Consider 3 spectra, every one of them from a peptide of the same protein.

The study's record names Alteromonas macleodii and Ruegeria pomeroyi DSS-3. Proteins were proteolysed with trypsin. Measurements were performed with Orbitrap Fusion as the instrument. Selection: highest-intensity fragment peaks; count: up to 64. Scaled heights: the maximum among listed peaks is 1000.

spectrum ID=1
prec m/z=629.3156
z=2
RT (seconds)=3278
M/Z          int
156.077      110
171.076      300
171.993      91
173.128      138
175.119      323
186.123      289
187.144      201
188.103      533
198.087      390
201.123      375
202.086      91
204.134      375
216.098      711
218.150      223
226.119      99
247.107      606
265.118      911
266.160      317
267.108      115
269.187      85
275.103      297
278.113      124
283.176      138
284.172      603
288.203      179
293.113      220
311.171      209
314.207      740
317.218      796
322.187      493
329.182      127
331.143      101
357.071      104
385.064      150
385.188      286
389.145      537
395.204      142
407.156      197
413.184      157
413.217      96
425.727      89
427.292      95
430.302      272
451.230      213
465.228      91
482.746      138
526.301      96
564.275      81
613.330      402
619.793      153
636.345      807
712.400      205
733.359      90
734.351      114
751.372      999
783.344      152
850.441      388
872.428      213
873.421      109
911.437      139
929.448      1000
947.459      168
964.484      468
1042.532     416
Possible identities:
#1 NTLGC(cam)VSLEHK: confident, 99%
Annotation: 188.103: a2, 198.087: b2-18, 216.098: b2, 266.160: y2-18, 284.172: y2, 311.171: b3-18, 329.182: b3, 331.143: int(LGC(cam)), 395.204: y3-18, 413.217: y3, 465.228: y8^2, 526.301: y4, 613.330: y5, 712.400: y6, 872.428: y7, 911.437: y8-18, 929.448: y8, 1042.532: y9
Probably mixed in: EYNVDGKEFR, 2+, precursor 628.80. Ions: 175.119: y1, 293.113: b2, 322.187: y2, 407.156: b3, 451.230: y3, 636.345: y5, 751.372: y6, 850.441: y7, 964.484: y8

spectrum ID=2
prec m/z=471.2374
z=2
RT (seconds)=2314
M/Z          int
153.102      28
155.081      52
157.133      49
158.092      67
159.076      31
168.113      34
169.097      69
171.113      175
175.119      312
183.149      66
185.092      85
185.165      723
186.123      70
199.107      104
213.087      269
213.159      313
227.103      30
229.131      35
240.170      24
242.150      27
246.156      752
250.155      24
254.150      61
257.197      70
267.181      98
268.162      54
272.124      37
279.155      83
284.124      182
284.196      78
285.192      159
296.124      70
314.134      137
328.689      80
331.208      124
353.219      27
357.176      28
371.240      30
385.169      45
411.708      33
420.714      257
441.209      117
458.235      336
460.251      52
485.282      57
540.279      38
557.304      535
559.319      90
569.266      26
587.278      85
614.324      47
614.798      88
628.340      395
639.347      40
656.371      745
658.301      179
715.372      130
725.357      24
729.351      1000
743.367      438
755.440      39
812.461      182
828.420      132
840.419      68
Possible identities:
#1 TPDAPEGVR: confident, 99%
Annotation: 158.092: y1-17, 171.113: a2, 175.119: y1, 199.107: b2, 279.155: y5^2, 284.124: int(PDA), 296.124: b3-18, 314.134: b3, 331.208: y3, 357.176: a4, 385.169: b4, 411.708: y8-18^2, 420.714: y8^2, 460.251: y4, 540.279: y5-17, 557.304: y5, 628.340: y6, 725.357: y7-18, 743.367: y7, 840.419: y8
Probably mixed in: IVAAEPDAR, 2+, precursor 471.26. Ions: 213.159: b2, 246.156: y2, 284.196: b3, 458.235: y4, 587.278: y5, 729.351: y7, 828.420: y8

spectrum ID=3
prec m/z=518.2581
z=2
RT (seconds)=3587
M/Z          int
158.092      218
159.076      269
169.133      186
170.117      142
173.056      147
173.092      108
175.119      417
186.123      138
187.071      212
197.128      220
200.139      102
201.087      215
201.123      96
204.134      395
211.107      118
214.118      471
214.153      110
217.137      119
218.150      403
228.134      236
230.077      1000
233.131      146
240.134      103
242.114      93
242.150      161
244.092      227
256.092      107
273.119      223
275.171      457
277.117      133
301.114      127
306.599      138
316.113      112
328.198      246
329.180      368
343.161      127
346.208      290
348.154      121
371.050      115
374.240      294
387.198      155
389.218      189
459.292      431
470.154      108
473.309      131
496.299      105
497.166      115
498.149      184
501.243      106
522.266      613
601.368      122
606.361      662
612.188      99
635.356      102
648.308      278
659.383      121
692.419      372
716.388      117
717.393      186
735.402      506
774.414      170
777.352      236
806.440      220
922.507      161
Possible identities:
#1 GGDAEFLQAK: confident, 99%
Annotation: 200.139: y2-18, 201.123: y2-17, 218.150: y2, 230.077: b3, 244.092: int(GDA), 273.119: a4, 301.114: b4, 316.113: int(DAE), 328.198: y3-18, 329.180: y3-17, 346.208: y3, 348.154: int(AEF), 389.218: int(FLQ), 459.292: y4, 606.361: y5, 717.393: y6-18, 735.402: y6, 806.440: y7

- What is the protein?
  3-methylmercaptopropionyl-CoA dehydrogenase (dmdC, Q5LLW7, Ruegeria pomeroyi).

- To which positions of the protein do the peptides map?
  TPDAPEGVR (215-223), NTLGCVSLEHK (245-255), GGDAEFLQAK (545-554).

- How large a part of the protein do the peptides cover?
  The peptides cover 30 of the 588 residues, i.e. 5%.